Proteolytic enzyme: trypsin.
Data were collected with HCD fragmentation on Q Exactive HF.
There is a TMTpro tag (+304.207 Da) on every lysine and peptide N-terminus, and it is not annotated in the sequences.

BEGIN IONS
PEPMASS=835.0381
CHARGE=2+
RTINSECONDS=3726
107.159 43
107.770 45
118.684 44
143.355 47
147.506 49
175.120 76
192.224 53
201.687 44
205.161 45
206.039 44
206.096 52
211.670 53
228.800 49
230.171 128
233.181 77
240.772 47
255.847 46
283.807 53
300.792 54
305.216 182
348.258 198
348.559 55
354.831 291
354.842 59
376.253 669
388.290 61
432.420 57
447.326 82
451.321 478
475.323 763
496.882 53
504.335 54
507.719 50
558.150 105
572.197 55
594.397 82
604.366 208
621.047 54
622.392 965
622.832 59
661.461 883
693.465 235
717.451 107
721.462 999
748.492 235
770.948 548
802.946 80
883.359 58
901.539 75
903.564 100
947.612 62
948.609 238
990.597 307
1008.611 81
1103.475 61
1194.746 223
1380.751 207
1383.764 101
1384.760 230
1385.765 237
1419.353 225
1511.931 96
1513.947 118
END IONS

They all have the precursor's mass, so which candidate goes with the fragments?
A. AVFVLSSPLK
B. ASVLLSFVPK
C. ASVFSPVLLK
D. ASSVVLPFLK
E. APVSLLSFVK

Candidate A. b and y ions matched: 10 for A, 2 for B, 2 for C, 2 for D and 2 for E.

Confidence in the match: near certain
Fragment matches: tag ion (305.216), a1 (348.258), b1 (376.253), a2 (447.326), y1 (451.321), b2 (475.323), a3 (594.397), b3 (622.392), y3 (661.461), a4 (693.465), b4 (721.462), y4 (748.492), b6-H2O (903.564), y6 (948.609), b7-H2O (990.597), b7 (1008.611), y8 (1194.746)